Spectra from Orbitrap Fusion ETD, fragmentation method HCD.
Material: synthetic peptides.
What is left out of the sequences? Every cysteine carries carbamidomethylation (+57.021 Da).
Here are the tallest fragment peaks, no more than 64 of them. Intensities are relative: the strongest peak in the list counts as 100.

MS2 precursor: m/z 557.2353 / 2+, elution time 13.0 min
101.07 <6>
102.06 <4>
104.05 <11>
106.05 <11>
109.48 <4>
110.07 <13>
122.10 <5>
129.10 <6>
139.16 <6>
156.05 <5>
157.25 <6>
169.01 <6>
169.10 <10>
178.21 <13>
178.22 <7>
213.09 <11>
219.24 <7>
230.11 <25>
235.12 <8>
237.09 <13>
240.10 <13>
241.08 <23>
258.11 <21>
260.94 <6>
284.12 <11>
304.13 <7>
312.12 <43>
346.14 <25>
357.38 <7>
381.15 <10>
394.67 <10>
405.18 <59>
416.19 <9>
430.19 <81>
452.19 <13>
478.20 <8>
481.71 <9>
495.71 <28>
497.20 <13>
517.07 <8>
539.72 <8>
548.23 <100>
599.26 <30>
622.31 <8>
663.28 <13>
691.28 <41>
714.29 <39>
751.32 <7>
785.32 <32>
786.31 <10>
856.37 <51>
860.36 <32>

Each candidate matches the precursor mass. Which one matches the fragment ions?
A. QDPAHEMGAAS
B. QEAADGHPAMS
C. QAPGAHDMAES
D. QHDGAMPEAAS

Option B. How many b and y ions does each candidate match? 2 for A, 8 for B, 1 for C and 2 for D.

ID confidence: 99%
Fragment ions:
101.07 → a1
102.06 → E immonium
104.05 → M immonium
106.05 → y1
110.07 → H immonium
169.10 → int. PA
230.11 → a2
235.12 → int. HP
237.09 → y2
240.10 → b2-H2O
241.08 → b2-NH3
258.11 → b2
312.12 → b3-NH3
346.14 → b7-H2O^2
381.15 → int. ADGH
394.67 → b8-H2O^2
405.18 → y4
430.19 → b9-H2O^2
495.71 → b10-H2O^2
497.20 → b5-H2O
548.23 → p-H2O^2
599.26 → y6
691.28 → b7-H2O
714.29 → y7
785.32 → y8
856.37 → y9
860.36 → b9-NH3